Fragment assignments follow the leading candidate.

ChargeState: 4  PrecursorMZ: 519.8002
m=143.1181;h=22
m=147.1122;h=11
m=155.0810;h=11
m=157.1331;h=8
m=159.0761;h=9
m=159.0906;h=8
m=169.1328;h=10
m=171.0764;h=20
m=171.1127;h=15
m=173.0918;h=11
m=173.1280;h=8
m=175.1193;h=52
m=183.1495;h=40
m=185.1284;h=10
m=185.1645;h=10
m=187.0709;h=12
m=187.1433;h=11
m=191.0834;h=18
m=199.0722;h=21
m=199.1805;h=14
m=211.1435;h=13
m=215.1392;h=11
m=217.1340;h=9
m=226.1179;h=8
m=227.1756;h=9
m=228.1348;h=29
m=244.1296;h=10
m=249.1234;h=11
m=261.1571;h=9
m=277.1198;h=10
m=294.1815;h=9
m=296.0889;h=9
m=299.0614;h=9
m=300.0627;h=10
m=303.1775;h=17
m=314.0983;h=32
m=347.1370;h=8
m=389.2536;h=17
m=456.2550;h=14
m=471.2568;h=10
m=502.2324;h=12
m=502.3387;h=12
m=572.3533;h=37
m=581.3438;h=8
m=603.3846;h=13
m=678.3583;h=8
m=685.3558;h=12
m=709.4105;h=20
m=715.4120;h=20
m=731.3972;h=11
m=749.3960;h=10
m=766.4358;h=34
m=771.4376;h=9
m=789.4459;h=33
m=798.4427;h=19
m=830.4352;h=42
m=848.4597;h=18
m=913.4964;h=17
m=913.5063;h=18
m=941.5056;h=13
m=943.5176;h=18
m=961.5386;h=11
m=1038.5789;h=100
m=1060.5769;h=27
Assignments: {"y(1) +R": 175.1193, "y(3) +TI": 389.2536, "y(4) +L": 502.3387, "y(5) +T": 603.3846, "y(7) +GE": 789.4459, "b(2) +GL": 171.1127, "b(7)": 749.3960, "b(8) +V": 848.4597, "b(9) +L": 961.5386, "y(6)-NH3": 715.4120, "y(7)-H2O": 771.4376, "b(7)-H2O": 731.3972, "a(2)": 143.1181, "internal-LGG": 228.1348}
Best match: GLLAHQEVLLGGVGETLTIR (highly likely, 90%)
Theoretical neutral mass: 2075.1739 Da; Error: -1.1 ppm; Explained intensity: 25%; Protein match: 4-hydroxy-tetrahydrodipicolinate reductase (dapB, A0ABY3YY15); Residues whose order the peaks leave open: G1-L2, L3-E7, L10-V13, G14-E15, T18-I19

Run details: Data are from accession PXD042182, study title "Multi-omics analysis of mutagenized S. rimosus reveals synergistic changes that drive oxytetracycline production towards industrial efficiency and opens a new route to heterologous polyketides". Species of origin: Streptomyces rimosus subsp. rimosus. Digestion was done with trypsin. The experiment used Q Exactive HF as its mass spectrometer. Fragment m/z values are singly charged equivalents where a charge could be assigned, and as recorded otherwise.